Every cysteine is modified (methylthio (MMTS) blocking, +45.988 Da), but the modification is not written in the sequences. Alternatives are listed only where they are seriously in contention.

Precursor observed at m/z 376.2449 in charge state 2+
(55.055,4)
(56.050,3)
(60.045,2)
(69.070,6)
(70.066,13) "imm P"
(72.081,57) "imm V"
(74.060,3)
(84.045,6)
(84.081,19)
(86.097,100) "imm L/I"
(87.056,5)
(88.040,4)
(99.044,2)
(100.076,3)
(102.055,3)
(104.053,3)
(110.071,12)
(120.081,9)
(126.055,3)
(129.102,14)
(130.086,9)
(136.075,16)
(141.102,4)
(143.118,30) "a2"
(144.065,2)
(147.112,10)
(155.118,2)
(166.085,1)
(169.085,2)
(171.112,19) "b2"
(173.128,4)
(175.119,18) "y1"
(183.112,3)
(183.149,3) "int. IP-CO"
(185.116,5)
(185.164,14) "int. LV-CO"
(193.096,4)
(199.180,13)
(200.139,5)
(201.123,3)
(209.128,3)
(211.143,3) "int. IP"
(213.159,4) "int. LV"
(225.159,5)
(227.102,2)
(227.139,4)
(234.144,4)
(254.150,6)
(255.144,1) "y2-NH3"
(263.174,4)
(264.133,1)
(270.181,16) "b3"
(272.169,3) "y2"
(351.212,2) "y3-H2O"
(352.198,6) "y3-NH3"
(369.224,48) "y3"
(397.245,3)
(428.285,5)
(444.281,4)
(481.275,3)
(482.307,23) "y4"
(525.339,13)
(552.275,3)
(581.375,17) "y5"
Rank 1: GLVIPPR, probability 99%
Monoisotopic mass: 750.4752 Da
Error: +0.1 ppm
Share of listed intensity explained: 61%
Protein: Putative proline--tRNA ligase YHR020W (YHR020W, P38708)
Location: 464-470
Protein's organism: Saccharomyces cerevisiae
Neutral mass: 750.475 Da

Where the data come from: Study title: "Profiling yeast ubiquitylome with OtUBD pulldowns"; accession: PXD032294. organism=Saccharomyces cerevisiae. Conditions of this sample: material: whole cell lysate, affinity pulldown eluate; medium: YPD; time: mid-exponential phase. The enzyme used for digestion was trypsin. The mass spectrometer was Q Exactive.